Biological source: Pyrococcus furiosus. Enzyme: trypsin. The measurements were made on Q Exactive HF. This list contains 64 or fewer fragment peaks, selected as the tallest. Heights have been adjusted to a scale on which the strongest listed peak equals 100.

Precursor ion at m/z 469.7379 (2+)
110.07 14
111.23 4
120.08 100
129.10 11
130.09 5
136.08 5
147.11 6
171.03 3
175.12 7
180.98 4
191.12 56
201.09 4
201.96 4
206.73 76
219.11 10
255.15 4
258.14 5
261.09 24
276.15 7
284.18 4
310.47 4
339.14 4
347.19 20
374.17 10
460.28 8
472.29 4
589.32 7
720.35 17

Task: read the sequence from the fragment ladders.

The precursor appears at m/z 469.7379 with charge 2+; its neutral mass is 937.461 Da.

y-ion series, C-terminus onward, starting at 19.018 (water plus a proton):
y1 147.11: +128.09 = K
y2 276.15: +129.04 = E
y3 347.19: +71.04 = A
y4 460.28: +113.09 = L/I
y5 589.32: +129.04 = E
y6 720.35: +131.03 = M
Step from the final y ion to the whole peptide (MH+): 218.12 = a mass that would fit A + F

What the steps support is [218.12 Da]MELAEK; they leave the rest open. Leu and Ile weigh the same, so both are written L.

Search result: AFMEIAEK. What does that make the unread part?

AF weighs 218.106, for the gap of 218.12.
Peptide mass: 937.458 Da (calculated).

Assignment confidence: firm
Peaks accounted for: 120.08 (F immonium), 191.12 (a2), 261.09 (ME internal), 347.19 (y3), 720.35 (y6), 129.10 (y1-H2O), 219.11 (b2), 374.17 (MEI internal), 460.28 (y4), 589.32 (y5), 276.15 (y2), 147.11 (y1), 258.14 (y2-H2O), 130.09 (y1-NH3), 201.09 (AE internal)